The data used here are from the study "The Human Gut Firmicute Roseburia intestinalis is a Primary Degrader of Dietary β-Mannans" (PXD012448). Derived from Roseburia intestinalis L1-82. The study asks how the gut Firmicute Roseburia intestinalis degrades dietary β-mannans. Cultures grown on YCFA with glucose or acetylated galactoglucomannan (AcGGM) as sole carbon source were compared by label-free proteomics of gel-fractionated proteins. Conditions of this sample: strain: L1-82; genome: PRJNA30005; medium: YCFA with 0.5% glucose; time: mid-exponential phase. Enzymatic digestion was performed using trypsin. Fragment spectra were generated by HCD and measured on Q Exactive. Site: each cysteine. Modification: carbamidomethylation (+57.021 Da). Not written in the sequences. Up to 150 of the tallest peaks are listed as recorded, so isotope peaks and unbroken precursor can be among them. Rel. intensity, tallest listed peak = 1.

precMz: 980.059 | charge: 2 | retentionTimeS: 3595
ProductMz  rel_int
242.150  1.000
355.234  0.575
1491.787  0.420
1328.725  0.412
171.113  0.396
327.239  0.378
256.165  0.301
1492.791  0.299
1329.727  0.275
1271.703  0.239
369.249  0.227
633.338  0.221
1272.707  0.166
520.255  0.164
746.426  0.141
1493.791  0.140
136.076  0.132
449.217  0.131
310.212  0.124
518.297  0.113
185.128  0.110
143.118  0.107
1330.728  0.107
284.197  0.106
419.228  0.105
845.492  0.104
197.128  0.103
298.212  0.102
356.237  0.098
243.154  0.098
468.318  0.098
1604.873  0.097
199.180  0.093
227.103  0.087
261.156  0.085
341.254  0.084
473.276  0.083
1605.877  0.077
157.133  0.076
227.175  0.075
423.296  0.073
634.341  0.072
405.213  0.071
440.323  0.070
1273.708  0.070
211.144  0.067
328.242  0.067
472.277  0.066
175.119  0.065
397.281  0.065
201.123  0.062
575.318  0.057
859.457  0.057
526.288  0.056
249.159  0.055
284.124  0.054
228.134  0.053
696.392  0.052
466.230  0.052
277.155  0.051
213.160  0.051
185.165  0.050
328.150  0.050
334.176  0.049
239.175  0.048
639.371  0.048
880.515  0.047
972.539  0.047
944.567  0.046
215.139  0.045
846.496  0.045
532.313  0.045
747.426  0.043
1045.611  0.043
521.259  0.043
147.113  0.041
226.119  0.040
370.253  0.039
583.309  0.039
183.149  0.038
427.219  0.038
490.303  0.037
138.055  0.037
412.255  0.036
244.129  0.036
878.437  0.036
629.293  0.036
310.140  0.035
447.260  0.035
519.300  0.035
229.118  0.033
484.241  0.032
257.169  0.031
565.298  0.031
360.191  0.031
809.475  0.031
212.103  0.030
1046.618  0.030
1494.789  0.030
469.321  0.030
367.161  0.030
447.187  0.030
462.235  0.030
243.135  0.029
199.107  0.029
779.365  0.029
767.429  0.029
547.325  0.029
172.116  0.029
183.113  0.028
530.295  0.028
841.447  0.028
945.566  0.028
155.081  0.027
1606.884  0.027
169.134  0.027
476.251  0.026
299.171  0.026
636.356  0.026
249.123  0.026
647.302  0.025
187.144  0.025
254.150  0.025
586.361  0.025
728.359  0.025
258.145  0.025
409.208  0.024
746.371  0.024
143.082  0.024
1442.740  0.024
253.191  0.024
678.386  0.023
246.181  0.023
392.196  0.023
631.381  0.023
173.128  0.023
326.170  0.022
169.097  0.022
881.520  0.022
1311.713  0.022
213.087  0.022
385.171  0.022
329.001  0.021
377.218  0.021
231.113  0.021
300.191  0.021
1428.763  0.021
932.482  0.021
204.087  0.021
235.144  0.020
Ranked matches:
1. VAALIYGPETVVILAGMNK | 0.99
PTMs: none; Molecular formula: C90H151N21O25S; Monoisotopic mass: 1958.0911 Da; Share of listed intensity explained: 75%; Backbone bonds with an ion: 16 of 18; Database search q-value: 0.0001; Organism: Roseburia intestinalis; Neutral mass: 1958.103 Da
Interpreted peaks: 147.11 y1, 261.16 y2, 392.20 y3, 449.22 y4, 520.26 y5, 633.34 y6, 746.43 y7, 845.49 y8, 944.57 y9, 1045.61 y10, 1271.70 y12, 636.36 y12²⁺, 1328.73 y13, 1491.79 y14, 1604.87 y15, 171.11 b2, 242.15 b3, 355.23 b4, 468.32 b5, 631.38 b6, 244.13 y2-NH3, 143.12 a2, 327.24 a4, 440.32 a5, 143.08 internal-AA, 155.08 internal-GP, 157.13 internal-AL-CO, 173.13 internal-TV-CO, 183.11 internal-TV-H2O, 185.13 internal-AL, 185.17 internal-VI-CO, 199.11 internal-PE-CO, 199.18 internal-LI-CO, 201.12 internal-TV, 213.16 internal-VI, 227.10 internal-PE, 227.18 internal-LI, 249.16 internal-IY-CO, 256.17 internal-AAL, 277.16 internal-IY, 284.12 internal-GPE, 298.21 internal-ALI, 300.19 internal-TVV, 310.14 internal-PET-H2O, 328.15 internal-PET, 334.18 internal-IYG, 369.25 internal-AALI, 385.17 internal-GPET, 397.28 internal-VILA, 427.22 internal-PETV, 447.19 internal-YGPE, 447.26 internal-LIYG, 526.29 internal-PETVV, 639.37 internal-PETVVI, 136.08 imm Y, 172.12 b2 M+1, 243.15 b3 M+1, 257.17 internal-AAL M+1, 328.24 a4 M+1, 356.24 b4 M+1, 370.25 internal-AALI M+1, 469.32 b5 M+1, 521.26 y5 M+1, 634.34 y6 M+1, 747.43 y7 M+1, 846.50 y8 M+1, 945.57 y9 M+1, 1046.62 y10 M+1, 1272.71 y12 M+1, 1273.71 y12 M+2, 1329.73 y13 M+1, 1330.73 y13 M+2, 1492.79 y14 M+1, 1493.79 y14 M+2, 1494.79 y14 M+3, 1605.88 y15 M+1, 1606.88 y15 M+2